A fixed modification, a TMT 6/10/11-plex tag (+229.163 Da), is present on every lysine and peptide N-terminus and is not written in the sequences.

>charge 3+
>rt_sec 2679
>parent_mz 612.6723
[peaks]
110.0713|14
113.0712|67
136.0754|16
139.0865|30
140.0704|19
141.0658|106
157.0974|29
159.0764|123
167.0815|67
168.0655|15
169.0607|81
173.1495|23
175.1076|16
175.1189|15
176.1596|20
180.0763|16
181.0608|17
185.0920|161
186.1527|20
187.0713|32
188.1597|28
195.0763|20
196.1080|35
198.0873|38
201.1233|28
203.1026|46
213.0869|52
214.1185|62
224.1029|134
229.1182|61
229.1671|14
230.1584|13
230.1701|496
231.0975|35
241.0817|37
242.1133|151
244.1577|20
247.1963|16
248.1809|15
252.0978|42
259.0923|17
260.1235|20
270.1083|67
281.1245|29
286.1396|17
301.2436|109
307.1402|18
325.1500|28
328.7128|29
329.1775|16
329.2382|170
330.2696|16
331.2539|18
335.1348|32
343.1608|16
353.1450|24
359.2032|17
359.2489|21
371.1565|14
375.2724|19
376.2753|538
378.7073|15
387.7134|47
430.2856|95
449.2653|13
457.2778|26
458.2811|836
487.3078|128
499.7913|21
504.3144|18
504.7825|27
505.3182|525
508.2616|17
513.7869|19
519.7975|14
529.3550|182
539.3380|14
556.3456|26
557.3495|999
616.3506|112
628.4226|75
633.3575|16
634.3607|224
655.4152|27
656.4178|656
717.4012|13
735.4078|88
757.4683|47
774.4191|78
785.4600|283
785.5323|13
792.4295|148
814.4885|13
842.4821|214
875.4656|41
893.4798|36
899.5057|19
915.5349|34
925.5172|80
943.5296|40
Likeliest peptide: VEVVEGTTGTEEK
Chance of being right: 0.99
Mods: only the fixed ones
Calculated mass: 1834.9930 Da
Matched intensity: 84%
From protein: Dehydrin (KIW84_050139, A0A9D5AE83)
Residues: 122-134
Residues whose order the peaks leave open: none
Identified fragments:
141.0658  int(GT-H2O)
159.0764  int(GT)
169.0607  int(EG-H2O)
175.1076  int(TT-CO)
185.0920  int(TT-H2O)
187.0713  int(EG)
201.1233  int(EV-CO)
203.1026  int(TT)
213.0869  int(TE-H2O)
229.1182  int(EV)
230.1701  tag ion
231.0975  int(TE)
241.0817  int(EE-H2O)
242.1133  int(GTT-H2O)
244.1577  y(2)-H2O++
259.0923  int(EE)
260.1235  int(GTT)
286.1396  int(VEG)
301.2436  a(1)+
329.2382  b(1)+
359.2032  y(4)-H2O++
359.2489  y(1)-NH3+
376.2753  y(1)+
387.7134  y(5)-H2O++
430.2856  a(2)+
458.2811  b(2)+
487.3078  y(2)-H2O+
505.3182  y(2)+
529.3550  a(3)+
539.3380  b(3)-H2O+
557.3495  b(3)+
616.3506  y(3)-H2O+
628.4226  a(4)+
634.3607  y(3)+
656.4178  b(4)+
717.4012  y(4)-H2O+
735.4078  y(4)+
757.4683  a(5)+
774.4191  y(5)-H2O+
785.4600  b(5)+
792.4295  y(5)+
814.4885  a(6)+
842.4821  b(6)+
875.4656  y(6)-H2O+
893.4798  y(6)+
915.5349  a(7)+
925.5172  b(7)-H2O+
943.5296  b(7)+

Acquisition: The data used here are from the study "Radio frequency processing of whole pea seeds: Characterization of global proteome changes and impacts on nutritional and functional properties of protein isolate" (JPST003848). The specimen is from Lathyrus oleraceus subsp. oleraceus. Conditions of this sample: material: seed protein isolate. enzyme=trypsin. Run on Q Exactive, fragmented with HCD.